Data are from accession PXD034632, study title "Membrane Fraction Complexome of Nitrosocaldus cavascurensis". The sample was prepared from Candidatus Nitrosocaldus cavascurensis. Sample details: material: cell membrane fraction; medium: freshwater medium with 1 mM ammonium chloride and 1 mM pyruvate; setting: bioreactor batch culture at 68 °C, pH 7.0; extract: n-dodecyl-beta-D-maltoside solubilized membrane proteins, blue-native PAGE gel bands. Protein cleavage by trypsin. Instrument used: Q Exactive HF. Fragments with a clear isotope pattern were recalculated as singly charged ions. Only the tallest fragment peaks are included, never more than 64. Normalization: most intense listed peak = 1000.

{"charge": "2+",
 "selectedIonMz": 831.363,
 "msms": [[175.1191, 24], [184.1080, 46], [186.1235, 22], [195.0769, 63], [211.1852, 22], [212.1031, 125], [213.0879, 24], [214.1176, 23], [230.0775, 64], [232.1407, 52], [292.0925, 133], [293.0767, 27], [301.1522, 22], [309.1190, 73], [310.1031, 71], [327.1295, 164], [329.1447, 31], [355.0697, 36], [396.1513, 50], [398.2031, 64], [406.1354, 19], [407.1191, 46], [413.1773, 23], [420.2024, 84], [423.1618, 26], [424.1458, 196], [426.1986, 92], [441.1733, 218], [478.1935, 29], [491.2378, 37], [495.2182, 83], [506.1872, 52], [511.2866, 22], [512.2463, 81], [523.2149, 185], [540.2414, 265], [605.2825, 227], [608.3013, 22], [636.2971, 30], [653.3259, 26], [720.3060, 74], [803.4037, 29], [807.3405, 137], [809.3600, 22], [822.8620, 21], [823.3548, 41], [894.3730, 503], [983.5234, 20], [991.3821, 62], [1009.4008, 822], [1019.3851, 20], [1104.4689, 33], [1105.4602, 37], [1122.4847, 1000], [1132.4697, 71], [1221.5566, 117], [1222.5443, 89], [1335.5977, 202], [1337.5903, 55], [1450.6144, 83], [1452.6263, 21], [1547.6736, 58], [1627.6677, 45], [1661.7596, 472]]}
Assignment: NPDNVIDSSDNAGMGR
How sure: near certain
Alternative assignments: nothing close
PTMs: none | Calculated monoisotopic mass: 1660.7111 Da | Intensity explained: 78% | Bonds covered: 14 of 15 | Source protein: Putative Surface associated S-layer protein (NCAV_0187, A0A2K5AP30) | Position in protein: 652-667 | Measured neutral mass: 1660.711 Da
Fragment assignments: {"1122.48": "y11", "1009.40": "y10", "894.37": "y9", "540.24": "b5", "605.28": "y6", "441.17": "b4", "1335.60": "y13", "424.15": "b4-NH3", "523.21": "b5-NH3", "327.13": "b3", "807.34": "y8", "212.10": "b2", "1221.56": "y12", "426.20": "int. PDNV", "420.20": "y4", "1450.61": "y14", "512.25": "a5", "720.31": "y7", "309.12": "b3-H2O", "310.10": "b3-NH3", "230.08": "int. DN", "195.08": "b2-NH3", "991.38": "y10-H2O", "1547.67": "y15", "232.14": "y2", "184.11": "a2", "1105.46": "y11-NH3", "491.24": "y5", "1104.47": "y11-H2O", "329.14": "int. DNV", "636.30": "b6-NH3", "653.33": "b6", "423.16": "b4-H2O", "175.12": "y1", "213.09": "int. PD", "413.18": "a4", "214.12": "int. NV", "186.12": "int. NV-CO"}